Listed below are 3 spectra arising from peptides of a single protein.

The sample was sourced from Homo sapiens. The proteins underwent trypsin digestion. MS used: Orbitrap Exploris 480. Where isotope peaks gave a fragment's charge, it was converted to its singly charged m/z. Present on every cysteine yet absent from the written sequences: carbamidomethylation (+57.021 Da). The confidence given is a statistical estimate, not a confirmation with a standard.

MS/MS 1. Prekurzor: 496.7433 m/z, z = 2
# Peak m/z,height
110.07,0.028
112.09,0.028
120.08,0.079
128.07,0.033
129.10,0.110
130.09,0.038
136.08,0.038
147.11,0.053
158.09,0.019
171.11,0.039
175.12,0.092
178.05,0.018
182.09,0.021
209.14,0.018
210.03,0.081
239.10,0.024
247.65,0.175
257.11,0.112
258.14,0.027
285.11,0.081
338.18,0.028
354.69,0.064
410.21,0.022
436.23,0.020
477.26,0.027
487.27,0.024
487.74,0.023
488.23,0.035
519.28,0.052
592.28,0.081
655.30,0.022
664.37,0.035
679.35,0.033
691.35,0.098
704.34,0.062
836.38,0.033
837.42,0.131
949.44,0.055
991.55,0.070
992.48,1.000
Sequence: [+26.0157]-EEVDRYR
Match confidence: very likely
Runners-up: nothing close
Matched peaks: 112.09 [immonium R-NH3] | 128.07 [a1] | 136.08 [immonium Y] | 158.09 [y1-NH3] | 175.12 [y1] | 257.11 [a2] | 285.11 [b2] | 338.18 [y2] | 354.69 [y5^2] | 410.21 [y6-H2O^2] | 477.26 [y3-NH3] | 487.74 [parent-H2O^2] | 488.23 [parent-NH3^2] | 592.28 [y4-NH3] | 655.30 [b5] | 691.35 [y5-NH3] | 837.42 [y6] | 992.48 [parent]

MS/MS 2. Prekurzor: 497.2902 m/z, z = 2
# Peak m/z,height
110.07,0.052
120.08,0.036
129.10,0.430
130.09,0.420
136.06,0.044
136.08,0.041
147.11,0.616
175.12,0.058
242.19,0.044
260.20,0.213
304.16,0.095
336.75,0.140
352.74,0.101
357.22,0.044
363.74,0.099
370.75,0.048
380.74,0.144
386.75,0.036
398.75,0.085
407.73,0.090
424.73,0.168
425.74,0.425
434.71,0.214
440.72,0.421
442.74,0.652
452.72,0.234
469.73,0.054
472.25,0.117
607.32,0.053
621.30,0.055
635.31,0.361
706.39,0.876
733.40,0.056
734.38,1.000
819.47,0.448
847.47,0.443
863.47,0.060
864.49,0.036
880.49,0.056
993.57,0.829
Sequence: ISRDYVLK
Match confidence: near certain
Runners-up: nothing close
Matched peaks: 129.10 [y1-H2O] | 130.09 [y1-NH3] | 136.08 [immonium Y] | 147.11 [y1] | 242.19 [y2-H2O] | 260.20 [y2] | 357.22 [b3] | 472.25 [b4] | 607.32 [a5] | 635.31 [b5] | 706.39 [a6] | 734.38 [b6] | 819.47 [a7] | 847.47 [b7] | 863.47 [y7-NH3] | 880.49 [y7] | 993.57 [parent]

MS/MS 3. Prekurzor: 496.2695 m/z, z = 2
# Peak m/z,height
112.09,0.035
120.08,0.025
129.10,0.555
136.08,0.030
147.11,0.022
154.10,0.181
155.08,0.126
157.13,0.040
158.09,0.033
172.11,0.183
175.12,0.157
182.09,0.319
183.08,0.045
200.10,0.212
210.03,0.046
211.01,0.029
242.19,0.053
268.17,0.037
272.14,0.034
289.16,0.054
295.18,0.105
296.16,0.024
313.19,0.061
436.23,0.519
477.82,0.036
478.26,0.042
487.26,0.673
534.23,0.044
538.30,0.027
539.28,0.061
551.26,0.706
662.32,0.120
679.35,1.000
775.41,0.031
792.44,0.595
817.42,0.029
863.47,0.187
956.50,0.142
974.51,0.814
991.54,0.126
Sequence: QAIKDFNR
Match confidence: near certain
Runners-up: nothing close
Matched peaks: 112.09 [immonium R-NH3] | 120.08 [immonium F] | 158.09 [y1-NH3] | 172.11 [a2] | 175.12 [y1] | 182.09 [b2-H2O] | 183.08 [b2-NH3] | 200.10 [b2] | 242.19 [internal IK] | 272.14 [y2-NH3] | 289.16 [y2] | 295.18 [b3-H2O] | 296.16 [b3-NH3] | 313.19 [b3] | 436.23 [y3] | 487.26 [parent-H2O^2] | 534.23 [y4-NH3] | 538.30 [b5-H2O] | 539.28 [b5-NH3] | 551.26 [y4] | 662.32 [y5-NH3] | 679.35 [y5] | 775.41 [y6-NH3] | 792.44 [y6] | 817.42 [b7] | 863.47 [y7] | 991.54 [parent]

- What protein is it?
  Acetyl-CoA carboxylase 1 (ACACA, Q13085).